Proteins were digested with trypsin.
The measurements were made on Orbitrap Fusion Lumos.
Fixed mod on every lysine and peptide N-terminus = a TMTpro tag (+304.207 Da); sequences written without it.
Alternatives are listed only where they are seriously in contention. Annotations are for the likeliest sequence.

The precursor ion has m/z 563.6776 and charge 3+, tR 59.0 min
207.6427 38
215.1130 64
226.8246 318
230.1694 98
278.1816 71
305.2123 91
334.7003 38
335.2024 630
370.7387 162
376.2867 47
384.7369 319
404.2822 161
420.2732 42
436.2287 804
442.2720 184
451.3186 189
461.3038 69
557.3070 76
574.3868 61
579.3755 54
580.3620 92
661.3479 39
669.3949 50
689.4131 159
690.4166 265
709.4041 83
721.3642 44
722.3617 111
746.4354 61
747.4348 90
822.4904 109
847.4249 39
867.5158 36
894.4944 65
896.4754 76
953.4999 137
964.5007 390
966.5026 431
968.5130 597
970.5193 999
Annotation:
451.3186: y1
580.3620: y2
709.4041: y3
822.4904: y4
442.2720: b1
278.1816: b2++
669.3949: b3
335.2024: b3++
384.7369: b4++
305.2123: intact tag
Top hit: HINVVLEEK (confident)
Modified residues: only the fixed ones; Elemental formula: C64[13C]14H131N15[15N]4O21; Monoisotopic mass: 1688.0118 Da; Precursor mass error: -0.5 ppm; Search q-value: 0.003; Measured neutral mass: 1688.011 Da; Termini: one end was not made by the enzyme; Residues whose order the peaks leave open: none